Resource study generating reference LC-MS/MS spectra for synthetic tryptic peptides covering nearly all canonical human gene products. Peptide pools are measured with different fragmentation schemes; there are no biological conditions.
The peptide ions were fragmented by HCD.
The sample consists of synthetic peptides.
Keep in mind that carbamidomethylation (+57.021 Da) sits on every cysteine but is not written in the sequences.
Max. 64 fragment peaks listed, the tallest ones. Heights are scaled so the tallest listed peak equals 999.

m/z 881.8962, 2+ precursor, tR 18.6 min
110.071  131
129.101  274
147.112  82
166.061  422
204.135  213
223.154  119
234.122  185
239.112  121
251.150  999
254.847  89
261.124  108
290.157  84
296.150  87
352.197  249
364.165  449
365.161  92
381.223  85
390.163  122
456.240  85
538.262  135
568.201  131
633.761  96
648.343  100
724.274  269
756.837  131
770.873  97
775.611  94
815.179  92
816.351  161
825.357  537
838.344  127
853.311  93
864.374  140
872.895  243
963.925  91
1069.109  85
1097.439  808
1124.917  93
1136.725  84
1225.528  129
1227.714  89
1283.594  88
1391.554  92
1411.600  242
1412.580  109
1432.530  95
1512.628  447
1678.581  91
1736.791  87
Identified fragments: 110.07 = imm H, 129.10 = y1-H2O, 147.11 = y1, 204.14 = y2, 223.15 = a2, 239.11 = HT internal, 251.15 = b2, 352.20 = b3, 364.17 = y3, 538.26 = b5, 648.34 = b6-H2O, 724.27 = y6, 816.35 = y14-H2O^2, 825.36 = y14^2, 853.31 = y7, 872.90 = precursor-H2O^2, 1097.44 = y9, 1225.53 = y10, 1411.60 = y12
Match: IHTGEKPFECAECGK
Match probability: 99%
Calculated mass: 1761.7814 Da
Mass error: -2.0 ppm
Cleavages seen: 10 of 14
Precursor neutral mass: 1761.778 Da
Stretches of unproven order: G4-E5, P7-F8, C10-E12